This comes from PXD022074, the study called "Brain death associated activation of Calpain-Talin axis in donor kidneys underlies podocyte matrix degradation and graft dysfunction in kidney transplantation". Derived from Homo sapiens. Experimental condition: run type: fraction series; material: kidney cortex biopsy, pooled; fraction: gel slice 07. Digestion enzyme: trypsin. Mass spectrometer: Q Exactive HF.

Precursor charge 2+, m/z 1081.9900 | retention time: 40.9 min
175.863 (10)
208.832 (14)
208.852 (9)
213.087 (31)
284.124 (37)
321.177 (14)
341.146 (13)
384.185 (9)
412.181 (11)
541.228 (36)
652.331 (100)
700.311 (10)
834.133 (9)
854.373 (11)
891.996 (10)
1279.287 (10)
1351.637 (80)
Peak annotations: 321.177 y3 +SSK | 652.331 y6 +PAY | 854.373 y8 +SD | 1351.637 y13 | 213.087 int(PD) | 284.124 int(APD) | 341.146 int(PDAG) | 412.181 int(PDAGA) | 541.228 int(PDAGAE)
Putative IDs:
1. EAAPDAGAEPITADSDPAYSSK	60%
Measured neutral mass: 2161.965 Da